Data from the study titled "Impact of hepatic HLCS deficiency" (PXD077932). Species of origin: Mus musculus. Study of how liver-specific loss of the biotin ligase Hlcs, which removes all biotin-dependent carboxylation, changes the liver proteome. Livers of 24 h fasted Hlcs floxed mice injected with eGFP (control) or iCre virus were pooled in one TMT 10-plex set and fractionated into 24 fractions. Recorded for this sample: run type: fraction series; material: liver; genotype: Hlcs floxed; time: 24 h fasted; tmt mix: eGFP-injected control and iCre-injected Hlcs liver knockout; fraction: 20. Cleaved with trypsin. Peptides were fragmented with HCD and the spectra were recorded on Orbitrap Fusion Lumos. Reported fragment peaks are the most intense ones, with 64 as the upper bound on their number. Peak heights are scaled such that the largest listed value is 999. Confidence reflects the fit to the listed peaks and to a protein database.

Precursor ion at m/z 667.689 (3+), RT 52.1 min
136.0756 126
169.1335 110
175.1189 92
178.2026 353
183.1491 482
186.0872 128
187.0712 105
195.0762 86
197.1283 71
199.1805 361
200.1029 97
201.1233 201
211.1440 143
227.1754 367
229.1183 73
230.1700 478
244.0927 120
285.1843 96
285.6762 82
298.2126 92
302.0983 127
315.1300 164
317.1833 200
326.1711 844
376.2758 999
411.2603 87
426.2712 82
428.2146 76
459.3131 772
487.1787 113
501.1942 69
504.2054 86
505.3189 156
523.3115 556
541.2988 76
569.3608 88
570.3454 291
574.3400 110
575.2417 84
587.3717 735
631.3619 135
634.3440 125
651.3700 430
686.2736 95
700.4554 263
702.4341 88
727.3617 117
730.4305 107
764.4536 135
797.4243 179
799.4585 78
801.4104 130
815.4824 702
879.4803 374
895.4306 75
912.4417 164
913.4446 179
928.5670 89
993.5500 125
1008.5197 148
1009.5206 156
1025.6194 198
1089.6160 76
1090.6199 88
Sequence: ILAQDGEGQPIDIQM[+15.9949]K[+229.1629] [confident]
Modifications: oxidation on M15 and a TMT 6/10/11-plex tag on K16 | Share of listed intensity explained: 64% | Bonds covered: 11 of 15 | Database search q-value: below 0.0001 | Protein match: Filamin-B (Flnb, Q80X90) | Position in protein: 682-697 | Species: Mus musculus | Measured neutral mass: 2000.045 Da
Interpreted peaks: 199.1805 = a2, 227.1754 = b2, 230.1700 = intact tag, 244.0927 = internal GEG, 298.2126 = b3, 302.0983 = internal DGE, 315.1300 = internal AQD, 326.1711 = internal PID, 376.2758 = y1, 426.2712 = b4, 428.2146 = internal LAQD, 459.3131 = y2-CH4SO, 523.3115 = y2, 541.2988 = b5, 587.3717 = y3-CH4SO, 634.3440 = y3-NH3, 651.3700 = y3, 700.4554 = y4-CH4SO, 727.3617 = b7, 764.4536 = y4, 815.4824 = y5-CH4SO, 879.4803 = y5, 912.4417 = b9, 913.4446 = b9 M+1, 928.5670 = y6-CH4SO, 1025.6194 = y7-CH4SO, 1089.6160 = y7, 1090.6199 = y7 M+1